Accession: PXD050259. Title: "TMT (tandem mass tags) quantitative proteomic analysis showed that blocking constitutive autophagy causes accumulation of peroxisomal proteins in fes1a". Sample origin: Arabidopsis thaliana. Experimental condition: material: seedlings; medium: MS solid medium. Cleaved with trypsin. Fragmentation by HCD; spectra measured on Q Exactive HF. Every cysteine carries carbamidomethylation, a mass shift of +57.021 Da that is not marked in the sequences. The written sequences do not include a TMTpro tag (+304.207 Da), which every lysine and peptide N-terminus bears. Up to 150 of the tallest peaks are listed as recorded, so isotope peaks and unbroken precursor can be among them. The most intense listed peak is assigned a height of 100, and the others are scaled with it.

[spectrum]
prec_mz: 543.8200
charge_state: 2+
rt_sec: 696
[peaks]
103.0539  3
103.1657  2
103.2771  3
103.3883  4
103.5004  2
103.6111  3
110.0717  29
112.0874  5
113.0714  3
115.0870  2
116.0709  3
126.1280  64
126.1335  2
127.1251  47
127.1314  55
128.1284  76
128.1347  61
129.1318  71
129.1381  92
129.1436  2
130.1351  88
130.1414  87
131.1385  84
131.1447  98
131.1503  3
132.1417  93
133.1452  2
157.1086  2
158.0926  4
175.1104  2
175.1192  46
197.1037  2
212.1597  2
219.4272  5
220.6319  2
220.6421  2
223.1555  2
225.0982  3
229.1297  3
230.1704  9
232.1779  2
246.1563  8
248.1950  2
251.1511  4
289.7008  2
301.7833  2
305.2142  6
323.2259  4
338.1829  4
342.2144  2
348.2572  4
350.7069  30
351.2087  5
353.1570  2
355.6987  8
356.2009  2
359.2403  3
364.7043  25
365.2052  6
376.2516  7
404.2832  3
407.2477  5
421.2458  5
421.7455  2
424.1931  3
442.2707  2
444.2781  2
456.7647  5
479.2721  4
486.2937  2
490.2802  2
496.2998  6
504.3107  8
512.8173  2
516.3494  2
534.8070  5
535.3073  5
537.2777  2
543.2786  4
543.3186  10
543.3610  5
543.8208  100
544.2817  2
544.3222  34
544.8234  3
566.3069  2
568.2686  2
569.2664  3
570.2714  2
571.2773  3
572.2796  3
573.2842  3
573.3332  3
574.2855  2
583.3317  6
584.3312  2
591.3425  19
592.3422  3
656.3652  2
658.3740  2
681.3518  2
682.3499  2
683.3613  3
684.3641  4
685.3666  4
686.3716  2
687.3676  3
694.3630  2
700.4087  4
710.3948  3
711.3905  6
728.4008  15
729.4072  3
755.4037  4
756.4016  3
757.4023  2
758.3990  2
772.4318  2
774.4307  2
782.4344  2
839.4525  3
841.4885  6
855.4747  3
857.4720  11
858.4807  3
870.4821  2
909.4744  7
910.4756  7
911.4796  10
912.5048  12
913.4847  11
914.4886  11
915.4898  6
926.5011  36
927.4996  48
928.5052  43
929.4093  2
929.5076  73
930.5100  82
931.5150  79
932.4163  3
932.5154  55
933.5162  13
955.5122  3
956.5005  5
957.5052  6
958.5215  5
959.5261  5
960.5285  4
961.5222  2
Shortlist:
- AQSHIAR: firm, 99%
PTMs: only the fixed ones
Theoretical neutral mass: 1085.6266 Da
Intensity explained: 64%
Neutral mass: 1085.625 Da
Order not fixed by the main ion series: none
Peaks accounted for: 175.1192 [y1]; 246.1563 [y2]; 359.2403 [y3]; 496.2998 [y4]; 583.3317 [y5]; 711.3905 [y6]; 376.2516 [b1]; 504.3107 [b2]; 591.3425 [b3]; 728.4008 [b4]; 364.7043 [b4++]; 841.4885 [b5]; 421.2458 [b5++]; 456.7647 [b6++]; 157.1086 [y1-H2O]; 158.0926 [y1-NH3]; 229.1297 [y2-NH3]; 342.2144 [y3-NH3]; 479.2721 [y4-NH3]; 566.3069 [y5-NH3]; 694.3630 [y6-NH3]; 573.3332 [b3-H2O]; 710.3948 [b4-H2O]; 355.6987 [b4-H2O++]; 348.2572 [a1]; 700.4087 [a4]; 535.3073 [parent-NH3++]; 543.8208 [parent++]; 338.1829 [int(SHI)]; 353.1570 [int(QSH)]; 110.0717 [immonium H]; 112.0874 [immonium R-NH3]; 305.2142 [whole tag]; 126.1280 [reporter]; 126.1335 [reporter]; 127.1251 [reporter]; 127.1314 [reporter]; 128.1284 [reporter]; 128.1347 [reporter]; 129.1318 [reporter]; 129.1381 [reporter]; 129.1436 [reporter]; 130.1351 [reporter]; 130.1414 [reporter]; 131.1385 [reporter]; 131.1447 [reporter]; 131.1503 [reporter]; 132.1417 [reporter]; 133.1452 [reporter]; 356.2009 [b4-H2O++ M+1]; 365.2052 [b4++ M+1]; 421.7455 [b5++ M+1]; 544.3222 [parent++ M+1]; 544.8234 [parent++ M+2]; 584.3312 [y5 M+1]; 592.3422 [b3 M+1]; 729.4072 [b4 M+1]